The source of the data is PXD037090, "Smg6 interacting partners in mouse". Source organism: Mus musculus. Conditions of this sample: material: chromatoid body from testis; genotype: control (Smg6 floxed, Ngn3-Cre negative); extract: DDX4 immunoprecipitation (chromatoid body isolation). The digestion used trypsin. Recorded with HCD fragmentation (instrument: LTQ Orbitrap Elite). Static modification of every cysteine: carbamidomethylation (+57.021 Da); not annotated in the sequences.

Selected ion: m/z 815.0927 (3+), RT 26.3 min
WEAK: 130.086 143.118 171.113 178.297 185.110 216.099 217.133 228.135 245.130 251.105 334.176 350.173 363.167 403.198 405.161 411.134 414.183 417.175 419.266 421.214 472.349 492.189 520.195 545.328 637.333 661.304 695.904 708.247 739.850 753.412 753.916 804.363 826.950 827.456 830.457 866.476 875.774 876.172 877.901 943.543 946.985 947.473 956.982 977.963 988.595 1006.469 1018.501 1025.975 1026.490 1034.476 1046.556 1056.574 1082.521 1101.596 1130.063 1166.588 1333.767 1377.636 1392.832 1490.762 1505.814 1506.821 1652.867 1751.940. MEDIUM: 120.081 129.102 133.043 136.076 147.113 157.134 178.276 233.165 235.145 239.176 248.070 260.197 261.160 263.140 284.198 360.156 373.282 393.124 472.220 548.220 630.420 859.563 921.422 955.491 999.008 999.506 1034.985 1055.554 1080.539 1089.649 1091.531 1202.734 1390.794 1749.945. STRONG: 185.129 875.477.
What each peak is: 147.113 y1+ +K, 260.197 y2+ +I, 373.282 y3+ +L, 472.349 y4+ +V, 630.420 y6+ +GT, 859.563 y8+ +TK, 988.595 y9+ +E, 1089.649 y10+ +T, 545.328 y10++, 1202.734 y11+ +I, 1333.767 y12+ +M, 1390.794 y13+ +G, 695.904 y13++, 1505.814 y14+ +D, 753.412 y14++, 826.950 y15++ +F, 1749.945 y16+ +P, 875.477 y16++, 955.491 y17++ +C, 999.008 y18++ +S, 1080.539 y19++ +Y, 1130.063 y20++ +V, 185.129 b2+ +IA, 284.198 b3+ +V, 129.102 y1-H2O+, 130.086 y1-NH3+, 866.476 y16-H2O++, 946.985 y17-NH3++, 157.134 a2+, 143.118 int(AV-CO), 171.113 int(AV), 217.133 int(PF-CO), 235.145 int(VY-CO), 245.130 int(PF), 248.070 int(SC), 251.105 int(YS), 263.140 int(VY), 334.176 int(AVY), 350.173 int(VYS), 360.156 int(PFD), 393.124 int(YSC-H2O), 403.198 int(GMIT), 405.161 int(CPF), 411.134 int(YSC), 417.175 int(PFDG), 492.189 int(SCPF), 548.220 int(PFDGM), 661.304 int(PFDGMI), 120.081 imm. F, 133.043 imm. C(cam), 136.076 imm. Y, 753.916 y14++ 13C, 827.456 y15++ 13C, 999.506 y18++ 13C, 1506.821 y14+ 13C
Match: IAVYSCPFDGMITETKGTVLIK [high, 99%]
Monoisotopic mass: 2442.2539 Da | Cleavages seen: 18 of 21